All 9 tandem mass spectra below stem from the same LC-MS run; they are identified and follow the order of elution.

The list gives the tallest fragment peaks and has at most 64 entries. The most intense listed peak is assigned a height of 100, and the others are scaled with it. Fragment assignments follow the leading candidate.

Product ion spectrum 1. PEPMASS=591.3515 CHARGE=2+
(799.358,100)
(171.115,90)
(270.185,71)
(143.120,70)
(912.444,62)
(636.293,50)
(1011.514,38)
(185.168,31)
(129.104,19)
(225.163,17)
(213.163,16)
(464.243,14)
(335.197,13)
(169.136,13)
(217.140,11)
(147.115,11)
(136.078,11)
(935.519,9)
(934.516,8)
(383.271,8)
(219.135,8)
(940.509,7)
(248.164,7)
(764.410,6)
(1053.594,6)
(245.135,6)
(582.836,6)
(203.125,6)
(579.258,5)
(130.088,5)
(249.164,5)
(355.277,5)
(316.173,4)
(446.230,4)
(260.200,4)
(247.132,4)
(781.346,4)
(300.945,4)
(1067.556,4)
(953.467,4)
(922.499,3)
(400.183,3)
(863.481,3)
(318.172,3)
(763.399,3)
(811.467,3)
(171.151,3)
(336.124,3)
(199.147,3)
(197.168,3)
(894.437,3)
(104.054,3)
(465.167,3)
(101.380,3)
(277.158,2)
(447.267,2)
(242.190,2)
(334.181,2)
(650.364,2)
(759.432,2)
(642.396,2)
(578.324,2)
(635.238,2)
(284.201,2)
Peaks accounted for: 129.104 (y1-H2O); 225.163 (b2-NH3); 147.115 (y1); 136.078 (imm Y); 940.509 (y8); 1053.594 (y9); 582.836 (precursor-NH3 2+); 130.088 (y1-NH3); 260.200 (y2); 922.499 (b8); 811.467 (y7); 242.190 (b2); 759.432 (b7)
Putative peptide: KLESSTLYLK (strong)
Apparently also in the isolation window: AVVLYGDESTK, 2+, precursor 591.32. Ions: 171.115 (b2); 248.164 (y2); 270.185 (b3); 335.197 (y3); 383.271 (b4); 464.243 (y4); 636.293 (y6); 799.358 (y7); 912.444 (y8); 1011.514 (y9)

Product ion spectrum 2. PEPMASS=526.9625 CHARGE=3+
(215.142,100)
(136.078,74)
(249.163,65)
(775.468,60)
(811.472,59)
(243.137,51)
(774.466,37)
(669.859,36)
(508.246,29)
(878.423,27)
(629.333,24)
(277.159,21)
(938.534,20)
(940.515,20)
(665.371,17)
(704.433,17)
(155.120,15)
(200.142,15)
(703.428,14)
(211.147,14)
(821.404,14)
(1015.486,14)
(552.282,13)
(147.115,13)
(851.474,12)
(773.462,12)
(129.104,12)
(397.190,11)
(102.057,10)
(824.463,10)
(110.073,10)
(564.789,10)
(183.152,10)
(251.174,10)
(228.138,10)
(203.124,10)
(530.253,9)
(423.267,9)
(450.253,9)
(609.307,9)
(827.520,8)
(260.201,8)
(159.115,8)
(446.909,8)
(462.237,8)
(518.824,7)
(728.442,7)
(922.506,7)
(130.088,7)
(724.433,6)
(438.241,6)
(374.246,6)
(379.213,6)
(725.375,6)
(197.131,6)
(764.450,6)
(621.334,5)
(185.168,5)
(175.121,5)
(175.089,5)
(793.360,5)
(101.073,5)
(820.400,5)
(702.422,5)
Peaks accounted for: 136.078 (imm Y); 629.333 (b6); 665.371 (y5); 552.282 (y4); 147.115 (y1); 851.474 (y7); 129.104 (y1-H2O); 130.088 (y1-NH3); 438.241 (y3); 101.073 (imm Q)
Putative peptide: KSQDAVVSVLNYQK (very strong)

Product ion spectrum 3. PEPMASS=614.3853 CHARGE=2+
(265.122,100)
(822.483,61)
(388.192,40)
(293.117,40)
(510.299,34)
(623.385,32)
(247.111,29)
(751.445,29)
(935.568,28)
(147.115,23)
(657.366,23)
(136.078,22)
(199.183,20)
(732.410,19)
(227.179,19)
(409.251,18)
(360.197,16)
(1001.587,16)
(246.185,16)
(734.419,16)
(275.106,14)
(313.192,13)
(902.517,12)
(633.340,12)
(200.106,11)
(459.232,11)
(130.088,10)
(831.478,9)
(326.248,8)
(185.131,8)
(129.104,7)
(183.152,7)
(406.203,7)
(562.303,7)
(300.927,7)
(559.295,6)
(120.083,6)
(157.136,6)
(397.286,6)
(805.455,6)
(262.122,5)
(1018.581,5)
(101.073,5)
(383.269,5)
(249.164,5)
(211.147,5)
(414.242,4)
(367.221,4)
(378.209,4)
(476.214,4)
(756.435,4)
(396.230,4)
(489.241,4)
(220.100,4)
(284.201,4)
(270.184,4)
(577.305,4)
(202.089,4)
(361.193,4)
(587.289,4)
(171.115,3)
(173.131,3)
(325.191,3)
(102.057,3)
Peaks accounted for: 199.183 (a2); 732.410 (y7); 227.179 (b2); 1001.587 (y10); 902.517 (y9); 633.340 (y6); 831.478 (y8); 326.248 (b3); 562.303 (y5); 397.286 (b4)
Putative peptide: IIVAVVASNVSR (strong)

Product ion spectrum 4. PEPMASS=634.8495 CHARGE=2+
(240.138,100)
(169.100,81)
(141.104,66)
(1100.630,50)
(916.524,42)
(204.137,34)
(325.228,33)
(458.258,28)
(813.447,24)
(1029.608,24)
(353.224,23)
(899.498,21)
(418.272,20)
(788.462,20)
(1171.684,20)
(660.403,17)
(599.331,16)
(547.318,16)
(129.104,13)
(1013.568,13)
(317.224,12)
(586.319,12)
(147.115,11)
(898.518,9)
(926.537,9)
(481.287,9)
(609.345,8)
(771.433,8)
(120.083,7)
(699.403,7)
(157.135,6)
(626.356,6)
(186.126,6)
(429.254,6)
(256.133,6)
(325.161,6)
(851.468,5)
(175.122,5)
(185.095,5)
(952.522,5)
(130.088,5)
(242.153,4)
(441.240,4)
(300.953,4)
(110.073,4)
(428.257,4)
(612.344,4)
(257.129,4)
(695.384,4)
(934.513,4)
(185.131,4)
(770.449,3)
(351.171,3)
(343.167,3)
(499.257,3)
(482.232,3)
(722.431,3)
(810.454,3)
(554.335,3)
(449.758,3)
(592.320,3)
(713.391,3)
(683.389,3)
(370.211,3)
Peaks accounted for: 169.100 (b2); 141.104 (a2); 458.258 (y3); 813.447 (y6); 599.331 (y10 2+); 1013.568 (y8); 586.319 (y4); 926.537 (y7); 699.403 (y5); 256.133 (b3); 175.122 (y1); 428.257 (int(SINL)); 612.344 (int(PSSINL)); 343.167 (b4); 499.257 (int(PSSIN)); 683.389 (b7)
Putative peptide: APSSINLQPWR (very strong)

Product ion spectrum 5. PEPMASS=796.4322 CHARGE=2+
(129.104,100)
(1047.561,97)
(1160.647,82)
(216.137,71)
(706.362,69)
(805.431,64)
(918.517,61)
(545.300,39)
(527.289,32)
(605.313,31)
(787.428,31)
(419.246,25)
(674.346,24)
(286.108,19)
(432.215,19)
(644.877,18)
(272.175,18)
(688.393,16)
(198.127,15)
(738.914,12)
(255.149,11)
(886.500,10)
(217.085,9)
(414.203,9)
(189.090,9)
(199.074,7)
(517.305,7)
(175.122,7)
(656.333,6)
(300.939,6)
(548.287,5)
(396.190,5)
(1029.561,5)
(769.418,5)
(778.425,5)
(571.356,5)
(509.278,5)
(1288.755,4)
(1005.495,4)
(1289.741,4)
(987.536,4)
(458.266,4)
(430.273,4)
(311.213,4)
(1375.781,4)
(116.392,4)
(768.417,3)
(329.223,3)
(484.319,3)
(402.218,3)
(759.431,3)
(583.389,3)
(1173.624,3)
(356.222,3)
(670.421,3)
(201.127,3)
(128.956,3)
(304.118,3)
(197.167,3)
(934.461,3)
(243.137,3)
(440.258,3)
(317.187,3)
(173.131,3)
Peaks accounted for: 1047.561 (y9); 1160.647 (y10); 216.137 (int(SK)); 706.362 (y6); 805.431 (y7); 918.517 (y8); 545.300 (b5); 527.289 (b5-H2O); 605.313 (y5); 787.428 (b7); 419.246 (y3); 674.346 (b6); 286.108 (b3-H2O); 432.215 (b4); 644.877 (y11 2+); 272.175 (y2); 688.393 (y12 2+); 198.127 (int(SK-H2O)); 738.914 (y13 2+); 255.149 (y2-NH3); 886.500 (b8); 217.085 (b2); 414.203 (b4-H2O); 189.090 (a2); 199.074 (b2-H2O); 517.305 (a5); 175.122 (y1); 656.333 (b6-H2O); 548.287 (y4); 769.418 (b7-H2O); 1288.755 (y11); 458.266 (int(SKLE)); 430.273 (int(TSKL)); 311.213 (int(SKL-H2O)); 1375.781 (y12); 329.223 (int(SKL)); 484.319 (int(KLEL)); 402.218 (y3-NH3); 759.431 (a7); 1173.624 (b11); 356.222 (int(LEL)); 201.127 (int(VT)); 304.118 (b3); 243.137 (int(LE)); 317.187 (int(TSK)); 173.131 (int(VT-CO))
Putative peptide: DTSKLELVTGEFPR (very strong)

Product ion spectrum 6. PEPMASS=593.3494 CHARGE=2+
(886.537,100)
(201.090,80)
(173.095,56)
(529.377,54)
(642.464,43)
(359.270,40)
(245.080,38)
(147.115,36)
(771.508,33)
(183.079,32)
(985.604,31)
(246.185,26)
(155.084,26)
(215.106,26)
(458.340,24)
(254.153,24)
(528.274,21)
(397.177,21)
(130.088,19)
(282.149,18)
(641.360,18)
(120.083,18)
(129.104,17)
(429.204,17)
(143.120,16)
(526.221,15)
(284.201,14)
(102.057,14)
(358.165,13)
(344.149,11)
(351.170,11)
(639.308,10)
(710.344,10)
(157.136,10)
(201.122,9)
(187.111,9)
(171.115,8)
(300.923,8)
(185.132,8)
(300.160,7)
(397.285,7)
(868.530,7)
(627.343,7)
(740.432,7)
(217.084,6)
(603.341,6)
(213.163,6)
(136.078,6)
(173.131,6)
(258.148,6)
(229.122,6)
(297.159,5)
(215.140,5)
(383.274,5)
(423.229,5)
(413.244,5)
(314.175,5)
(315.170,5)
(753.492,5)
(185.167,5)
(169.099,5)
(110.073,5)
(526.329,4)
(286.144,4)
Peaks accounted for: 886.537 (y8); 201.090 (b2); 173.095 (a2); 529.377 (y5); 642.464 (y6); 359.270 (y3); 245.080 (int(DE)); 147.115 (y1); 771.508 (y7); 183.079 (b2-H2O); 985.604 (y9); 246.185 (y2); 215.106 (int(VD)); 458.340 (y4); 397.177 (b4-H2O); 130.088 (y1-NH3); 282.149 (b3-H2O); 129.104 (y1-H2O); 429.204 (int(DELA)); 143.120 (int(AV-CO)); 526.221 (b5-H2O); 284.201 (int(LAV)); 102.057 (a1); 358.165 (int(DEL)); 344.149 (int(VDE)); 639.308 (b6-H2O); 710.344 (b7-H2O); 157.136 (int(LA-CO)); 187.111 (int(VD-CO)); 171.115 (int(AV)); 185.132 (int(LA)); 300.160 (b3); 397.285 (int(LAVL)); 868.530 (y8-H2O); 217.084 (int(DE-CO)); 213.163 (int(VL)); 383.274 (int(AVLV)); 413.244 (int(ELAV)); 314.175 (int(ELA)); 753.492 (y7-H2O); 185.167 (int(VL-CO)); 286.144 (int(AVD))
Putative peptide: EAVDELAVLVK (very strong)

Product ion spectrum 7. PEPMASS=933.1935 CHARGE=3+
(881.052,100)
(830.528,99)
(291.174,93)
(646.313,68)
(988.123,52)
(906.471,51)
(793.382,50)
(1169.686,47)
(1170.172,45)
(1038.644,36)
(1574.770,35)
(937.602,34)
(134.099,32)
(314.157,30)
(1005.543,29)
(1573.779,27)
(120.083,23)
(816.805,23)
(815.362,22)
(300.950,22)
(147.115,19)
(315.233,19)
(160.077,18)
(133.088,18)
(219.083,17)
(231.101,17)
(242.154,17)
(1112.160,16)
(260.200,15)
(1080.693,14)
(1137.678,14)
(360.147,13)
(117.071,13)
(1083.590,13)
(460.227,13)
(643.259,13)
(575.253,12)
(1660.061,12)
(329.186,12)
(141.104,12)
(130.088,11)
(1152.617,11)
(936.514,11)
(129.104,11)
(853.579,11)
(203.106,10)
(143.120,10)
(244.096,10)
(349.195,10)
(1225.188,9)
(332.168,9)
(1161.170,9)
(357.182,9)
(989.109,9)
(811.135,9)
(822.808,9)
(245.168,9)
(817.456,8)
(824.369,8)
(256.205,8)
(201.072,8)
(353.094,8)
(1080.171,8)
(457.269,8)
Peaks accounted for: 881.052 (y16 2+); 830.528 (y15 2+); 988.123 (y18 2+); 1169.686 (y21 2+); 1038.644 (y19 2+); 937.602 (y17 2+); 314.157 (b3-H2O); 147.115 (y1); 219.083 (b2); 242.154 (int(VAA)); 1112.160 (y20 2+); 260.200 (y2); 1080.693 (y10); 1137.678 (y21-CH4SO 2+); 460.227 (b4); 575.253 (b5); 1660.061 (y15); 329.186 (int(SIQ)); 130.088 (y1-NH3); 129.104 (y1-H2O); 853.579 (y8); 1225.188 (y22-NH3 2+); 332.168 (b3); 1161.170 (y21-NH3 2+); 357.182 (int(IQD)); 822.808 (y22 3+); 201.072 (b2-H2O)
Putative peptide: MSIQDM(ox)TTITPQQLINIRPVVAAIK (very strong)

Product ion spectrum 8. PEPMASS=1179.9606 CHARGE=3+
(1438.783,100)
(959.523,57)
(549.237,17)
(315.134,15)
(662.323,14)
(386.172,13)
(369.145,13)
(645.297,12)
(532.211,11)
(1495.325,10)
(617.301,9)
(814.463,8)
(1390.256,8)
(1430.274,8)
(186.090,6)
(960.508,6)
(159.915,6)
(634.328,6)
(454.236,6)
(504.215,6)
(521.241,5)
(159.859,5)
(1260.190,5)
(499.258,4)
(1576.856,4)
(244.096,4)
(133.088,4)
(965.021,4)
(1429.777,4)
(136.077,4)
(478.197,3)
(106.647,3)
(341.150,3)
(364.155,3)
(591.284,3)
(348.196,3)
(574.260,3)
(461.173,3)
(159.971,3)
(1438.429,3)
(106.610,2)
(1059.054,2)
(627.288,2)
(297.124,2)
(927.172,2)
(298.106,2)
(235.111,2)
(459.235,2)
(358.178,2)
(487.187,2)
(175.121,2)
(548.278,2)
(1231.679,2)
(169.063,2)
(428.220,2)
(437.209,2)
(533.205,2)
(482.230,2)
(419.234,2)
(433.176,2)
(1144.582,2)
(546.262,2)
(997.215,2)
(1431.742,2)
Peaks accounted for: 1438.783 (y28 2+); 549.237 (b5); 315.134 (b3); 662.323 (b6); 386.172 (b4); 369.145 (b4-NH3); 645.297 (b6-NH3); 532.211 (b5-NH3); 1495.325 (y29 2+); 814.463 (y8); 1390.256 (y27 2+); 1430.274 (y28-NH3 2+); 186.090 (b2); 634.328 (a6); 521.241 (a5); 1260.190 (y25 2+); 1576.856 (y30 2+); 244.096 (int(NE)); 1429.777 (y28-H2O 2+); 136.077 (imm Y); 478.197 (int(NEAY)); 364.155 (int(EAY)); 348.196 (int(AYL)); 297.124 (b3-H2O); 298.106 (b3-NH3); 235.111 (int(AY)); 358.178 (a4); 175.121 (y1); 1231.679 (y24 2+); 169.063 (b2-NH3); 1144.582 (y12)
Putative peptide: ANEAYLPPYGTGGSLYLRPFIIGTGDNIGVNAAR (strong)

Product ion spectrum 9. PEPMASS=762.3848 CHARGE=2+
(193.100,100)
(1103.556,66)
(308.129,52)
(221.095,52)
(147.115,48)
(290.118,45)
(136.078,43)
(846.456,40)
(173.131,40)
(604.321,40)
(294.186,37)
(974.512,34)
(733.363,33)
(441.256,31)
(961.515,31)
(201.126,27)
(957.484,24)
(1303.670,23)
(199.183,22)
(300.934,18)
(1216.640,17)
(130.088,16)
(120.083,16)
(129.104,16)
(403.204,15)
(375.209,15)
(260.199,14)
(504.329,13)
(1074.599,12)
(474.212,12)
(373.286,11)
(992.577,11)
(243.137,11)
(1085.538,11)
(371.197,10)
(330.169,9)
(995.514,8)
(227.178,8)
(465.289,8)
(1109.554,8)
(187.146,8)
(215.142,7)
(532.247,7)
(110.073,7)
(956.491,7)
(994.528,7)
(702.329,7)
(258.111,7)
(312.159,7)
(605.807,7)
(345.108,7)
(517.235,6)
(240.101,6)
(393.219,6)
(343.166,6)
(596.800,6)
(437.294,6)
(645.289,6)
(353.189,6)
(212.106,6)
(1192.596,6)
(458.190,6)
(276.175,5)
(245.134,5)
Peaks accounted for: 193.100 (a2); 1103.556 (y8); 308.129 (b3); 221.095 (b2); 147.115 (y1); 290.118 (b3-H2O); 136.078 (imm Y); 846.456 (y6); 173.131 (int(SL-CO)); 604.321 (y4); 294.186 (y2); 974.512 (y7); 733.363 (y5); 441.256 (y3); 201.126 (int(SL)); 957.484 (y7-NH3); 1303.670 (y10); 1216.640 (y9); 130.088 (y1-NH3); 120.083 (imm F); 129.104 (y1-H2O); 403.204 (b4-H2O); 243.137 (int(LE)); 1085.538 (y8-H2O); 371.197 (int(LEQ)); 330.169 (int(SLE)); 215.142 (int(LE-CO)); 532.247 (b5-H2O); 258.111 (int(EQ)); 312.159 (int(SLE-H2O)); 240.101 (int(EQ-H2O)); 353.189 (int(LEQ-H2O)); 276.175 (y2-H2O)
Putative peptide: GYSLEQLEYFFK (very strong)

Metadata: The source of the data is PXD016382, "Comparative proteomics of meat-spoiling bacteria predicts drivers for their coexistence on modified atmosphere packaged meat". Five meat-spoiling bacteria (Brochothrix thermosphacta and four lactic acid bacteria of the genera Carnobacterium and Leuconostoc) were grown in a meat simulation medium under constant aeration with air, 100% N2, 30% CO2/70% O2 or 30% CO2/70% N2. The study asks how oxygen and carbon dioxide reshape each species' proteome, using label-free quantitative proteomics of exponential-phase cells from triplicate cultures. Sample conditions: material: bacterial cells; medium: meat simulation medium; time: exponential growth phase. The protease used was trypsin. Instrument: Q Exactive HF-X, HCD.